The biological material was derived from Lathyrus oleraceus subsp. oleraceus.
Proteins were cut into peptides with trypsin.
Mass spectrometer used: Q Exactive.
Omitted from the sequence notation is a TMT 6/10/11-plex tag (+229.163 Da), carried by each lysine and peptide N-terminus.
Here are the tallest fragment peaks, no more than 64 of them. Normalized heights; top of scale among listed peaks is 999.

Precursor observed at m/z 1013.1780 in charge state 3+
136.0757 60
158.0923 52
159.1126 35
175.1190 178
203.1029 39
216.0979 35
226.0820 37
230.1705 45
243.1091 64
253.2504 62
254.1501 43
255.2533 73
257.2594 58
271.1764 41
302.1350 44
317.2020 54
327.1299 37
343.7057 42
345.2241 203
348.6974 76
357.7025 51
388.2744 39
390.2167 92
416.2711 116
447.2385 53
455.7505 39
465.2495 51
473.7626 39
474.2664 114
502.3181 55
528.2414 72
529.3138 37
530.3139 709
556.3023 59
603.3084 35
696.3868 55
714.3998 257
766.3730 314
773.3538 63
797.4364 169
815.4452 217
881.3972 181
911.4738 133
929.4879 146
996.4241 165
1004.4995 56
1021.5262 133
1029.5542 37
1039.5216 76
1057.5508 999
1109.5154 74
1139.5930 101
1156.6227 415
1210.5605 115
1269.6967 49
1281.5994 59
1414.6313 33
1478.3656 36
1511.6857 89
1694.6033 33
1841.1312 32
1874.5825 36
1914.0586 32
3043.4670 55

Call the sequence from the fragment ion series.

A precursor at m/z 1013.1780 with charge 3+ means a neutral mass of 3036.512 Da.

With water plus a proton (19.018) as the starting point, the y ladder from the C-terminus reads:
y1 175.1190: +156.1012 = R
y3 345.2241: +170.1051 = a gap that fits A + V, or G + L/I (order open)
y4 474.2664: +129.0423 = E
y5 603.3084: +129.0420 = E
y6 766.3730: +163.0646 = Y
y7 881.3972: +115.0242 = D
y8 996.4241: +115.0269 = D
y9 1109.5154: +113.0913 = L/I
y10 1210.5605: +101.0451 = T
y11 1281.5994: +71.0389 = A
y13 1511.6857: +230.0863 = a gap that fits E + T (order open)
Taking the last y ion from MH+ leaves 1525.83 = a gap, left open

Take a proton (1.007) as the start and read the b series from the N-terminus:
b1 317.2020: +316.1947 = S with the terminal +229.16
b2 416.2711: +99.0691 = V
b3 530.3139: +114.0428 = N
b5 714.3998: +184.0859 = a gap that fits P + S (order open)
b6 815.4452: +101.0454 = T
b7 929.4879: +114.0427 = N
b8 1057.5508: +128.0629 = Q
b9 1156.6227: +99.0719 = V
b10 1269.6967: +113.0740 = L/I

b 1269.6967 plus y 1511.6857 differs from the neutral mass plus two protons by 257.14 = a gap that fits R + T (order open)

Partial sequence: SVN[184.0859 Da]TNQVL[257.14 Da][230.0863 Da]ATLDDYEE[170.1051 Da]R. Mass does not tell L from I, so L stands for either.

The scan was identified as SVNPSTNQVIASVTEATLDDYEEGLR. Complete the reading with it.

184.0859 = PS (calculated 184.085)
257.14 = ASV (calculated 257.138)
230.0863 = TE (calculated 230.090)
170.1051 = GL (calculated 170.106)
Total: 3036.509 Da calculated, 3036.512 Da from the precursor.

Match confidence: high, 99%
Assignments:
175.1190,y1
345.2241,y3
474.2664,y4
603.3084,y5
766.3730,y6
881.3972,y7
996.4241,y8
1109.5154,y9
1210.5605,y10
1281.5994,y11
1511.6857,y13
317.2020,b1
416.2711,b2
530.3139,b3
714.3998,b5
815.4452,b6
929.4879,b7
1057.5508,b8
1156.6227,b9
1269.6967,b10
158.0923,y1-NH3
271.1764,y2-NH3
696.3868,b5-H2O
797.4364,b6-H2O
911.4738,b7-H2O
1139.5930,b9-NH3
388.2744,a2
502.3181,a3
1029.5542,a8
216.0979,int TN
243.1091,int NQ
302.1350,int TEA
528.2414,int PSTNQ
136.0757,imm Y
230.1705,tag ion